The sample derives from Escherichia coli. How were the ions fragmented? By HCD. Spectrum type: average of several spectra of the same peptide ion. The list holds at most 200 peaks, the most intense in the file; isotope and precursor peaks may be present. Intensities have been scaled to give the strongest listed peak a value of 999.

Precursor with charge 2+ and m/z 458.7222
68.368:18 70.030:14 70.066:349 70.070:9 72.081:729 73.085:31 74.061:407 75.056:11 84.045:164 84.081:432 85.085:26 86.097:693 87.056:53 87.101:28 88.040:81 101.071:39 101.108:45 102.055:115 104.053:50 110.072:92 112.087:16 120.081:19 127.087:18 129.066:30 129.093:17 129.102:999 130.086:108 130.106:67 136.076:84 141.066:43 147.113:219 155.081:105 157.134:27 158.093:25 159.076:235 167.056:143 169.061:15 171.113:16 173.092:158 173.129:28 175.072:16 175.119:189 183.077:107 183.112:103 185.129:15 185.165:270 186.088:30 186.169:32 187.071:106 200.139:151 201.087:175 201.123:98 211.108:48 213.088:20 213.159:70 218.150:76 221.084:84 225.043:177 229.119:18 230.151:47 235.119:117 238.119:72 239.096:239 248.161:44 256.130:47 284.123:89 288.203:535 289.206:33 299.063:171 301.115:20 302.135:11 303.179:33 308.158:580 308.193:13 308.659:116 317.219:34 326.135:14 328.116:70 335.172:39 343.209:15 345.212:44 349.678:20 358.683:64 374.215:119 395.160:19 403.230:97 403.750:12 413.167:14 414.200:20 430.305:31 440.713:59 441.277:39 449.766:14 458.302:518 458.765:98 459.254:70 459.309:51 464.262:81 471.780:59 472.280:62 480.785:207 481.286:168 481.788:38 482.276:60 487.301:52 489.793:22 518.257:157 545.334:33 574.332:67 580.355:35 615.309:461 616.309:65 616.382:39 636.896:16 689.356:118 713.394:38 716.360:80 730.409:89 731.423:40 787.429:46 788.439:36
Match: EATPDDIR, very high, 99%
Mods: none
Molecular formula: C37H61N11O16
Calculated mass: 915.4298 Da
Intensity explained: 37%
Cleavages seen: 6 of 7
Protein: Probable multidrug ABC transporter ATP-binding protein YbhF (ybhF, P0A9U1)
Residues: 272-279
Taxon: Escherichia coli
Ions assigned: 86.097 is Imm-L/I, 308.158 is y5²⁺, 288.203 is y2, 615.309 is y5, 74.061 is Imm-T, 70.066 is Imm-P, 175.119 is y1, 201.087 is b2, 84.045 is Imm-E-H2O, 173.092 is a2, 518.257 is y4, 308.659 is y5²⁺+i, 102.055 is a1, 183.077 is b2-H2O, 403.230 is y3, 284.123 is b3-H2O, 88.040 is Imm-D, 716.360 is y6, 328.116 is internal PDD, 616.309 is y5+i, 358.683 is y6²⁺, 289.206 is y2+i, 87.101 is Imm-L/I+i, 158.093 is y1-NH3, 349.678 is y6-H2O²⁺, 112.087 is Imm-R-NH3, 302.135 is b3